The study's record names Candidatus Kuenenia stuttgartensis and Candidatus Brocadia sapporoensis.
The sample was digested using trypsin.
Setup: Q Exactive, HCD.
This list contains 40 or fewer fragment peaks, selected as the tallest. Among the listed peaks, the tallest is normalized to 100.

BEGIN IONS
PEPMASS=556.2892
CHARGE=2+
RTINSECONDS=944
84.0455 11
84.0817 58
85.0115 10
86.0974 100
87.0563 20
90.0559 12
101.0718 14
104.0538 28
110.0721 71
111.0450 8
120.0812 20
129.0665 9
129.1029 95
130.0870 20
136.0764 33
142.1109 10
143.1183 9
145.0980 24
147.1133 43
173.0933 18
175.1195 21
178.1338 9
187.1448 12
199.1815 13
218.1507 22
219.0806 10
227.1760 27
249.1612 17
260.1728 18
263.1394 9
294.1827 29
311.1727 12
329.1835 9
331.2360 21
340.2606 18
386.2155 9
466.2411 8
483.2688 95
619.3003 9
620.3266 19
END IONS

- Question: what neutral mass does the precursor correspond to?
  Neutral mass = 2 × (m/z − 1.00728) = 1110.564 Da.

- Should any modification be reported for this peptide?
  None to report.

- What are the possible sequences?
  ITNYHPPGGR - almost certain

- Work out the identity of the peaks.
  175.1195 -> y1 +R; 386.2155 -> y4 +PGG; 483.2688 -> y5 +P; 620.3266 -> y6 +H; 329.1835 -> b3 +ITN; 466.2411 -> y5-NH3; 311.1727 -> b3-H2O; 187.1448 -> a2; 86.0974 -> imm(L/I); 87.0563 -> imm(N); 110.0721 -> imm(H); 136.0764 -> imm(Y)